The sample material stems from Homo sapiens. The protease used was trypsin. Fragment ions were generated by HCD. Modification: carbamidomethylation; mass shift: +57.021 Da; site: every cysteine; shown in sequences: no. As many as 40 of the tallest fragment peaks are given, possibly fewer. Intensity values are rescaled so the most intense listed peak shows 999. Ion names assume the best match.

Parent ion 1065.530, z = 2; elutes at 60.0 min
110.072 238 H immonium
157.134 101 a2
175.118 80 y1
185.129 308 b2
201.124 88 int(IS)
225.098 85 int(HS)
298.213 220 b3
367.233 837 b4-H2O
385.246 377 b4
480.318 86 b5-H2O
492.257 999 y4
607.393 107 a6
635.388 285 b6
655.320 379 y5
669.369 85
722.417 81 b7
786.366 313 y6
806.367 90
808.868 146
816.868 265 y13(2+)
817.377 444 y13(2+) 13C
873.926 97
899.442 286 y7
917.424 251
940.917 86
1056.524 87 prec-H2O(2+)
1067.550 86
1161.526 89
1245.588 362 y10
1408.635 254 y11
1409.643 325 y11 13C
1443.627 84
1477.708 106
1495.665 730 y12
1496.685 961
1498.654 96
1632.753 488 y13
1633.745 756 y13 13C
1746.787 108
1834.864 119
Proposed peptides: {"ALISIHSYSQMLMYPYGR": "confident, 99%"}
Modifications: none
Intensity explained: 78%
Bond coverage: 12 of 17
From protein: Carboxypeptidase A5 (CPA5, Q8WXQ8)
Organism: Homo sapiens
Order taken from the database: A1-L2, S9-M11, P15-G17